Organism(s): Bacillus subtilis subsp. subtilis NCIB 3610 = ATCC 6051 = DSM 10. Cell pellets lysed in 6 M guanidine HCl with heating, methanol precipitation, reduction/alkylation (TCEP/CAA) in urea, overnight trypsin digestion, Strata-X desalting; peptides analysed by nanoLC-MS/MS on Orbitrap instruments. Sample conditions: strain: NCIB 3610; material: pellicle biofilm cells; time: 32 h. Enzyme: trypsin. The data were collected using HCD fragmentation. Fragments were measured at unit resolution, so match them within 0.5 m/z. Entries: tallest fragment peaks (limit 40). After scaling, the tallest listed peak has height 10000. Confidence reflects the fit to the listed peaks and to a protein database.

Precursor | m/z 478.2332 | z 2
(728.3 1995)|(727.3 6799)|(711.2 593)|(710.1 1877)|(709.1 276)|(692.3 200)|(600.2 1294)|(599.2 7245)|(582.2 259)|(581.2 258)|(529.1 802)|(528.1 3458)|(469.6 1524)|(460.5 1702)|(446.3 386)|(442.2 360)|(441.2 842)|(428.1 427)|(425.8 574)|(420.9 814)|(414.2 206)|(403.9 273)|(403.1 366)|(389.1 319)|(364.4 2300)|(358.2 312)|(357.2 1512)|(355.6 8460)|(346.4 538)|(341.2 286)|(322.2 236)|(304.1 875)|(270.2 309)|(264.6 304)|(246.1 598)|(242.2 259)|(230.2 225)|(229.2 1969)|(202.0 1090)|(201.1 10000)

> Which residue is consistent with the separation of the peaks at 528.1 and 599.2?
Difference 71.1, in line with alanine (A) (residue mass 71.0).

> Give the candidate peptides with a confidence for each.
DIQASHER - high

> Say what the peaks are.
a2 201.1
b2 229.2
y4++ 264.6
y2 304.1
b3 357.2
b3 13C 358.2
y6++ 364.4
y7++ 420.9
b4 428.1
y3 441.2
y4 528.1
y4 13C 529.1
y5-H2O 581.2
y5-NH3 582.2
y5 599.2
y5 13C 600.2
y6 727.3
y6 13C 728.3